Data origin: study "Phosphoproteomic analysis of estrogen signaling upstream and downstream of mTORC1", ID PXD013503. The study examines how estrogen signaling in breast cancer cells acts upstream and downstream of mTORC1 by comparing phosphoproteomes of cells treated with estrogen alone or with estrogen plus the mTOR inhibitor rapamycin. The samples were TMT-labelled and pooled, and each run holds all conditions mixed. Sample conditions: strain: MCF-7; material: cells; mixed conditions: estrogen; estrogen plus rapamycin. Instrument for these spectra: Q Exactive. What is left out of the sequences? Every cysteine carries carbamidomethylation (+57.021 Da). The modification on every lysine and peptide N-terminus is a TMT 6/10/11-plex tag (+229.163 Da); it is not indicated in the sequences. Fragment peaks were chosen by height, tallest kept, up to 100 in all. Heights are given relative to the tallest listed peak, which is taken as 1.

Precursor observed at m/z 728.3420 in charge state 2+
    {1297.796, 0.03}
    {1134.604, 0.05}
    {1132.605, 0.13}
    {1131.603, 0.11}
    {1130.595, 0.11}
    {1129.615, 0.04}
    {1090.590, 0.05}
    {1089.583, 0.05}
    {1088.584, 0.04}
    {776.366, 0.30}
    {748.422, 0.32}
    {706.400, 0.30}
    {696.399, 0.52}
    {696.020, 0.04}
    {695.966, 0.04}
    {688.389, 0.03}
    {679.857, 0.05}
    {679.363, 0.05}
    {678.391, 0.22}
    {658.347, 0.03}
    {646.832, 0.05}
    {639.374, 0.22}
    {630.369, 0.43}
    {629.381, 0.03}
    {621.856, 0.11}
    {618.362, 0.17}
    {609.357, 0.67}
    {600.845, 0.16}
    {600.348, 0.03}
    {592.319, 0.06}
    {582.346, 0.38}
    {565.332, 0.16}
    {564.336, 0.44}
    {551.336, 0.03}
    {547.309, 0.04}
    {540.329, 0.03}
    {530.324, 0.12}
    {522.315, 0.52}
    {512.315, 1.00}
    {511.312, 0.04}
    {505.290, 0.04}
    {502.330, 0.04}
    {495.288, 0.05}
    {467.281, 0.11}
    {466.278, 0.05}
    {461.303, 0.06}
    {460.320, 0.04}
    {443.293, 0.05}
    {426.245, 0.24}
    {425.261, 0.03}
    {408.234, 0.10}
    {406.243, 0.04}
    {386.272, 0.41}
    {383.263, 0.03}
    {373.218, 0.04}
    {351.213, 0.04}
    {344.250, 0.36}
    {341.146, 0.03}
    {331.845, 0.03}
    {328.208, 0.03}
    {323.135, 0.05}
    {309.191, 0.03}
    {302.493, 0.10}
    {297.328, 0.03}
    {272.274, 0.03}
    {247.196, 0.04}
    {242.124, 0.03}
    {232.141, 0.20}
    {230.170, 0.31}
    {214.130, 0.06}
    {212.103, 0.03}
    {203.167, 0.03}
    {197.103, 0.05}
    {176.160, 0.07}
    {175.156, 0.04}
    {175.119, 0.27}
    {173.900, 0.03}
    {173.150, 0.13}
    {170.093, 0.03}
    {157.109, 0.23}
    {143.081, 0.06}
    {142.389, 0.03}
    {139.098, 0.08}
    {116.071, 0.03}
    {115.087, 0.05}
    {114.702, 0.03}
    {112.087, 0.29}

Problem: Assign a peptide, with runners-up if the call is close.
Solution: RGS(ph)PS(ph)PPRGR
Conf.: very strong

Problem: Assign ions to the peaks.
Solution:
175.119  y1
232.141  y2
582.346  y5
386.272  b1
443.293  b2
157.109  y1-H2O
214.130  y2-H2O
467.281  y4-H2O
748.422  y7-H3PO4
512.315  b3-H3PO4
776.366  b5-H3PO4
679.363  prec-H3PO4 2+
351.213  internal PPR
408.234  internal PPRG
112.087  immonium R-NH3
230.170  tag ion
679.857  prec-H3PO4 2+ iso1

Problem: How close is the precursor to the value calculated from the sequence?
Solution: Against the calculated m/z of 728.3447, the error is -3.7 ppm.